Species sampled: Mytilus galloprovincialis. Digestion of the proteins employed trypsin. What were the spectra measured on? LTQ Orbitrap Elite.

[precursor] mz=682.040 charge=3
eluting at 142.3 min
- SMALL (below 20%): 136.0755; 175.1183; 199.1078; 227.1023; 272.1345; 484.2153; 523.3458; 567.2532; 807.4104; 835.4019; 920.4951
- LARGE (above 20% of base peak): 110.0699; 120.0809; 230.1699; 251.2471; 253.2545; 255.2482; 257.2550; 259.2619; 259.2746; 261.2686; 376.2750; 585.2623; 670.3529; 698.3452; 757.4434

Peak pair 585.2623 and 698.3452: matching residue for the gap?
The observed gap, 113.0829, agrees with the residue mass of leucine or isoleucine (L/I), 113.0841.

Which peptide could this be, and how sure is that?
RDPDTIHLPELSFFK[TMT6plex] (firm, 99%)

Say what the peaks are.
  110.0699 Imm-H
  698.3452 b6
  670.3529 a6
  230.1699 cleaved tag
  120.0809 Imm-F
  585.2623 b5
  757.4434 y4
  376.2750 y1
  227.1023 PE internal
  199.1078 PE-CO internal
  835.4019 b7
  567.2532 b5-H2O
  484.2153 b4
  807.4104 a7
  523.3458 y2
  272.1345 b2

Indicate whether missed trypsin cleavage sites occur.
1 missed, following R1.

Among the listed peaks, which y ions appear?
y1, y2 and y4.

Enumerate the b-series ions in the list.
b2, b4, b5, b6 and b7.